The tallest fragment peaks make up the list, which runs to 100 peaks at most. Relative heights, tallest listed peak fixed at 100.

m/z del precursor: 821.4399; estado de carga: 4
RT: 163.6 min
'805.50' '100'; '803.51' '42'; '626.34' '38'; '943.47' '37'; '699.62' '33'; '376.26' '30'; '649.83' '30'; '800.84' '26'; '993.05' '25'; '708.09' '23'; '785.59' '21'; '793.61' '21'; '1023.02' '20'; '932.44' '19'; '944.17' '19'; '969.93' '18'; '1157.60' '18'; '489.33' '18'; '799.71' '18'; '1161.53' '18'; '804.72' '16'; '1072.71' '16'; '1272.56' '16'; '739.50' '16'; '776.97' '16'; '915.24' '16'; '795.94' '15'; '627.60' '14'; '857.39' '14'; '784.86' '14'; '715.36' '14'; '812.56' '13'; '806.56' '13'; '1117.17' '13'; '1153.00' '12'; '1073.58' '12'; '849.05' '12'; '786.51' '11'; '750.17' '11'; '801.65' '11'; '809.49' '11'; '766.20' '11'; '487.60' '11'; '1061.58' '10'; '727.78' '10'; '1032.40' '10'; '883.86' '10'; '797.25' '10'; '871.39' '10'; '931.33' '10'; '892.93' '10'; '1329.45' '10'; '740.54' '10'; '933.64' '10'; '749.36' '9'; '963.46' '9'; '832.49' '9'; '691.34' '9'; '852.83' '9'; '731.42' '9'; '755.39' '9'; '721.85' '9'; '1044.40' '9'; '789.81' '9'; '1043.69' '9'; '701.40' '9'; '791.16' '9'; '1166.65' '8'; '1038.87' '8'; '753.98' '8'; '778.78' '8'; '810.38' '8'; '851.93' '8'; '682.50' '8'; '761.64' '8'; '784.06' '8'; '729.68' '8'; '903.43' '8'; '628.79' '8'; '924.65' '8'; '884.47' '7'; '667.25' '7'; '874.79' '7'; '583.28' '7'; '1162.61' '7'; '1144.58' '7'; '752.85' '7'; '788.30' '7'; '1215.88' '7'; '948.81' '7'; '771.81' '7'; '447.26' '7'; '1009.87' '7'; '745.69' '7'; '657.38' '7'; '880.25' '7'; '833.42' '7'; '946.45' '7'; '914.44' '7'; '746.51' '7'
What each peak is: y(1) +K(+229.16) = 376.26, y(2) +I = 489.33, y(3) +H = 626.34, y(4) +L = 739.50, y(12) 2+ = 793.61, y(14) 2+ +DQ = 915.24, y(15) 2+ +G = 943.47, y(16) 2+ +V = 993.05, y(17) 2+ +H = 1061.58, b(3) +(+229.16)-M(+15.99)QW = 691.34, b(6) +QNV = 1032.40, b(7) +E = 1161.53, b(8) 2+ +H = 649.83, b(9) 2+ +V = 699.62, b(11) 2+ +GD = 785.59, b(13) 2+ +QS = 892.93, b(15) 2+ +PY = 1023.02, b(16) 2+ +V = 1072.71, b(20) 2+ = 1272.56, b(7)-NH3 = 1144.58, b(14)-H2O 2+ or b(22) 3+ = 932.44, b(18) 2+ or y(19)-H2O 2+ = 1166.65, y(4) isotope = 740.54, b(7) isotope = 1162.61
Suggested sequence: (+229.16)-M(+15.99)QWQNVEHVGDQSPYVTSVILHIK(+229.16)
Confidence: 99%
Modified residues: a TMT 6/10/11-plex tag on the N-terminus, oxidation on M1 and a TMT 6/10/11-plex tag on K24
Precursor error: +1.0 ppm
Intensity explained: 33%
Cleavages seen: 15 of 23
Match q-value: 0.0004
From protein: Vacuolar protein sorting-associated protein 53 homolog (VPS53, Q5VIR6)
Organism: Homo sapiens
Neutral mass: 3281.730 Da
Stretches of unproven order: M1-W3, Q4-V6, P14-Y15, T17-I20

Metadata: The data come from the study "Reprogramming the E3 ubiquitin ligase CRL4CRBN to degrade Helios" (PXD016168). The sample is from Homo sapiens. Sample details: run type: fraction series; strain: Jurkat; material: cells; health: T-cell acute lymphoblastic leukemia cell line; time: 4 hours; tmt channels: vehicle (DMSO) x3, ALV1 1 µM, ALV2 1 µM; fraction: 2. Proteins were digested with trypsin. Tandem mass spectra were obtained on Orbitrap Fusion Lumos by means of CID fragmentation. MS2 resolution: low (0.5 m/z tolerance).